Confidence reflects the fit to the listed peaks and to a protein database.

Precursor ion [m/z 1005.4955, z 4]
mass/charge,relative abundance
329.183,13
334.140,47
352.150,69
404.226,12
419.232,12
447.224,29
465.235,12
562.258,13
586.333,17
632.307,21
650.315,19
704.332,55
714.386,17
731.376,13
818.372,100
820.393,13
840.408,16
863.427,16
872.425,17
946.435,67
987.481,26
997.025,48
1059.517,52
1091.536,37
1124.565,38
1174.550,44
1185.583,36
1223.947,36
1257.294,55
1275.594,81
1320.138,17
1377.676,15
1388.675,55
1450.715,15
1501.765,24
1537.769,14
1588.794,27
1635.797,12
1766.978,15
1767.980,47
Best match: SYTLNAVSFHFLGEQKEDVQHSIITDLQNGNEQTR
Confidence: 90%
Could also be: none
PTMs: none | Error: +1.8 ppm | Explained intensity: 67% | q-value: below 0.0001 | Species: Mus musculus | Observed mass: 4017.953 Da
Peak labels: internal TLN (329.183) | b3-H2O (334.140) | b3 (352.150) | y3 (404.226) | b4-H2O (447.224) | b4 (465.235) | b6-H2O (632.307) | b6 (650.315) | y6 (704.332) | b7-H2O (731.376) | y7 (818.372) | y15++ (863.427) | y8 (946.435) | b26+++ (987.481) | y9 (1059.517) | y10 (1174.550) | y31+++ (1185.583) | y11 (1275.594) | y23++ (1320.138) | y12 (1388.675) | y13 (1501.765) | y14 (1588.794) | y28++ (1635.797)

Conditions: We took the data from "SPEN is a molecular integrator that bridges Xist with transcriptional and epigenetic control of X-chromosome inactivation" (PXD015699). Sampled organism(s): Mus musculus. Sample conditions: material: nuclear extract; extract: GFP-trap immunoprecipitate. Cleavage enzyme: trypsin. Fragment spectra were generated by HCD and measured on Q Exactive HF-X.